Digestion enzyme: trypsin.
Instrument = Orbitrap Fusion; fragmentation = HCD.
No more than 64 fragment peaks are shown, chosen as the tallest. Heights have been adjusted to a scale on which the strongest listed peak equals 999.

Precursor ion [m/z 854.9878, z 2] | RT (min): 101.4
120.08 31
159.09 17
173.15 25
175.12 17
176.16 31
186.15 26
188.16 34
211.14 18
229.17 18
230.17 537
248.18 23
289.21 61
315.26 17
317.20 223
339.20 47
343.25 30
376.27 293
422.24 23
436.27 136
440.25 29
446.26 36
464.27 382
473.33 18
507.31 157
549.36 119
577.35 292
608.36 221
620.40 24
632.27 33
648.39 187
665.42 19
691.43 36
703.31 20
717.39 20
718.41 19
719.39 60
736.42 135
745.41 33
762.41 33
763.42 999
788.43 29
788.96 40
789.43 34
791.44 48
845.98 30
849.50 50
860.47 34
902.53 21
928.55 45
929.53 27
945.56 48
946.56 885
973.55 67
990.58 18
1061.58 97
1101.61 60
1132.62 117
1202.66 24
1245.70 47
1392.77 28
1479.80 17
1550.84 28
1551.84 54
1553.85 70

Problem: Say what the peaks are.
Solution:
  376.27 y1 +K[TMT6plex]
  507.31 y2 +M
  608.36 y3 +T
  736.42 y4 +Q
  849.50 y5 +L
  946.56 y6 +P
  1061.58 y7 +D
  1132.62 y8 +A
  1245.70 y9 +I
  1392.77 y10 +F
  317.20 b1 +[TMT6plex]-S
  464.27 b2 +F
  577.35 b3 +I
  648.39 b4 +A
  763.42 b5 +D
  860.47 b6 +P
  973.55 b7 +L
  1101.61 b8 +Q
  1202.66 b9 +T
  718.41 y4-18
  719.39 y4-17
  928.55 y6-18
  929.53 y6-17
  446.26 b2-18
  745.41 b5-18
  289.21 a1
  436.27 a2
  549.36 a3
  620.40 a4
  945.56 a7
  845.98 p-18^2+
  211.14 int(PL)
  339.20 int(PLQ)
  440.25 int(PLQT)
  120.08 imm. F
  230.17 intact tag

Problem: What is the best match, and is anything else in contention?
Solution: [TMT6plex]-SFIADPLQTMK[TMT6plex]
Confidence: confident